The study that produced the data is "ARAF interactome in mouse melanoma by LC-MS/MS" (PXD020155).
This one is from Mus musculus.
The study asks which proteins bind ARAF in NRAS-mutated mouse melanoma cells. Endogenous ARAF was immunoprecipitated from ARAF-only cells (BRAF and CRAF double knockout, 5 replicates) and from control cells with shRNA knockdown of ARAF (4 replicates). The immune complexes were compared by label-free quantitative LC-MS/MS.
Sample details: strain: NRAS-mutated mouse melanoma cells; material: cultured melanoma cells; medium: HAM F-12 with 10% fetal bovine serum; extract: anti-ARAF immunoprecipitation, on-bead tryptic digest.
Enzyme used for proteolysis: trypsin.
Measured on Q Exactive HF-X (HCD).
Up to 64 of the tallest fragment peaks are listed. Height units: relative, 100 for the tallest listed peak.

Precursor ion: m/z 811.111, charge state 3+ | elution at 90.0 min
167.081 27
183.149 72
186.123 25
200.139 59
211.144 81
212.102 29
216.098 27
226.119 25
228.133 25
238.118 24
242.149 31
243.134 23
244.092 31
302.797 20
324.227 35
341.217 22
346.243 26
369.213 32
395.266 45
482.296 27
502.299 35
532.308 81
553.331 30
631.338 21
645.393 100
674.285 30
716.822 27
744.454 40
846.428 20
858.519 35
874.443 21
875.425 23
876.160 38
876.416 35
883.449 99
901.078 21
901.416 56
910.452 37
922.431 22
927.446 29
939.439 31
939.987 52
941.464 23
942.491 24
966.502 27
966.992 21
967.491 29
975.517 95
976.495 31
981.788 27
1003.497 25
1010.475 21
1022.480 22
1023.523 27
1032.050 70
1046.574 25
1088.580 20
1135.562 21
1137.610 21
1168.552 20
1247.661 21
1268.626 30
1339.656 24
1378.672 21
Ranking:
- ASPLLAIGQQLAHQMQLEGGKQL (probable, 90%)
Modifications: none
Elemental formula: C106H179N31O32S
Calculated mass: 2430.3053 Da
Explained intensity: 41%
Cleavages seen: 9 of 22
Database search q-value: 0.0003
From protein: Ribosome biogenesis protein SLX9 homolog (Slx9, P58468)
Order not shown by the fragments: A1-P3, G8-L11, H13-L17, G19-L23
Annotated peaks: 502.299 y5 | 631.338 y6 | 1268.626 y11 | 1339.656 y12 | 883.449 y16++ | 939.987 y17++ | 975.517 y18++ | 1032.050 y19++ | 1088.580 y20++ | 369.213 b4 | 482.296 b5 | 553.331 b6 | 242.149 y2-H2O | 243.134 y2-NH3 | 846.428 y15-NH3++ | 874.443 y16-H2O++ | 966.502 y18-H2O++ | 966.992 y18-NH3++ | 1023.523 y19-NH3++ | 238.118 b3-H2O | 228.133 a3 | 341.217 a4 | 244.092 internal EGG | 324.227 internal PLL | 395.266 internal PLLA | 967.491 y18-NH3++ isotope